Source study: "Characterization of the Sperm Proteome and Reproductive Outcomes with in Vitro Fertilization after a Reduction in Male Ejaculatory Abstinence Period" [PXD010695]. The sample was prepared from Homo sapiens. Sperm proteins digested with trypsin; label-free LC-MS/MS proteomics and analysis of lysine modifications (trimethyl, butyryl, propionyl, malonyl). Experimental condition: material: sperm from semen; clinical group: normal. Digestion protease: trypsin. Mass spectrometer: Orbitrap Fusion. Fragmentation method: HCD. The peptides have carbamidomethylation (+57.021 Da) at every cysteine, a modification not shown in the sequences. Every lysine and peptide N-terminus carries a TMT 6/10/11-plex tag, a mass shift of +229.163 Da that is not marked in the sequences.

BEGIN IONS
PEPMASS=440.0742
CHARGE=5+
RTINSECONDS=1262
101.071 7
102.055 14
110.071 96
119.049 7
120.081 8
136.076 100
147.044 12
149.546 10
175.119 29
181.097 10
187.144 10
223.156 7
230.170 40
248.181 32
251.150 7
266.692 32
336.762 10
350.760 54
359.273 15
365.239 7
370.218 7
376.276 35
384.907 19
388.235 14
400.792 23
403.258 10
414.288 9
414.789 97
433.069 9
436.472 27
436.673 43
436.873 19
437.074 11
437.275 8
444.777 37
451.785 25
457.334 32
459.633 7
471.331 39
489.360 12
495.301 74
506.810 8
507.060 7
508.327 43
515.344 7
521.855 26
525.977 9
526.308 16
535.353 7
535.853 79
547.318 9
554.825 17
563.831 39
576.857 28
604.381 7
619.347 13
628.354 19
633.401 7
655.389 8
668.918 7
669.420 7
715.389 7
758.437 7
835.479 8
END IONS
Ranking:
#1 LKQIEHTLNEKR (prob. 0.99)
Mods: only the fixed ones
Formula: C89[13C]12H173N24[15N]3O26
Precursor mass error: -0.6 ppm
Neutral mass: 2195.335 Da
Fragment annotation: imm(Q) (101.071), imm(E) (102.055), imm(H) (110.071), y1 (175.119), intact tag (230.170), y2++ (266.692), b2++ (350.760), y4++ (388.235), b6+++ (403.258), b3++ (414.789), precursor-H2O^5 (436.472), precursor-NH3^5 (436.673), precursor-NH3^5 13C (436.873), precursor-NH3^5 13C2 (437.074), precursor-NH3^5 13C3 (437.275), y5++ (444.777), b4++ (471.331), y6++ (495.301), b5++ (535.853), y7-H2O++ (554.825), y7++ (563.831), b6++ (604.381), y8-H2O++ (619.347), y8++ (628.354), y4-NH3 (758.437)